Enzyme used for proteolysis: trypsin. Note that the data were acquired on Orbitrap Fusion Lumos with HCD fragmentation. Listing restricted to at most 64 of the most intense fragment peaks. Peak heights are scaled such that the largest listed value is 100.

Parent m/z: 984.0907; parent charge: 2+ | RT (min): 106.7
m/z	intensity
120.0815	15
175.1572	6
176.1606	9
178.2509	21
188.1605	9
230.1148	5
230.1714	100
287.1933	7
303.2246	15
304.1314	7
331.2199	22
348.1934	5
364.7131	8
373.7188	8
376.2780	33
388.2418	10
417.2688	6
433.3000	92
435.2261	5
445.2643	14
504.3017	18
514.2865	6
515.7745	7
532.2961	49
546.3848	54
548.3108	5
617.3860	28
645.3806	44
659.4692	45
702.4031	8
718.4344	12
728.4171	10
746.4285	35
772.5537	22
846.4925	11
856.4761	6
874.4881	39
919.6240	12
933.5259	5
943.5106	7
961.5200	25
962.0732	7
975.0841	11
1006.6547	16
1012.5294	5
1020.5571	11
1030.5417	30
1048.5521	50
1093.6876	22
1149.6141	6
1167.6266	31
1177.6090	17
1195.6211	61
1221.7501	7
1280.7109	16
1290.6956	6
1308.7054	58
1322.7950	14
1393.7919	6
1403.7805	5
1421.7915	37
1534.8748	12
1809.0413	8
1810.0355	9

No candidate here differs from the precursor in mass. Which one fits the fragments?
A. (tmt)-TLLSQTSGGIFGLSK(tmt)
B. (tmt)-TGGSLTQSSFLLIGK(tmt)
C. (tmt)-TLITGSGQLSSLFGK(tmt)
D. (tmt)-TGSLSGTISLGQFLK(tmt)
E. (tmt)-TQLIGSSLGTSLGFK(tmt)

Option B, (tmt)-TGGSLTQSSFLLIGK(tmt). Matching b and y ions: 3 for A, 23 for B, 4 for C, 3 for D and 2 for E.

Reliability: secure
Marked peaks:
230.1714	intact tag
433.3000	y2
1195.6211	b10
1308.7054	b11
546.3848	y3
1048.5521	b9
532.2961	b4
659.4692	y4
645.3806	b5
874.4881	b7
1421.7915	b12
746.4285	b6
376.2780	y1
1167.6266	a10
1030.5417	b9-H2O
617.3860	a5
961.5200	b8
1093.6876	y8
331.2199	b1
772.5537	y5
504.3017	a4
1177.6090	b10-H2O
1006.6547	y7
1280.7109	a11
303.2246	a1
120.0815	imm. F
445.2643	b3
1322.7950	y10
919.6240	y6
1534.8748	b13
718.4344	a6
975.0841	parent-H2O++
846.4925	a7
1020.5571	a9
388.2418	b2
728.4171	b6-H2O
1221.7501	y9
943.5106	b8-H2O
417.2688	a3
1393.7919	a12
514.2865	b4-H2O
1290.6956	b11-H2O
856.4761	b7-H2O
933.5259	a8
230.1148	int(TQ)
1403.7805	b12-H2O
348.1934	int(SFL)
435.2261	int(SSFL)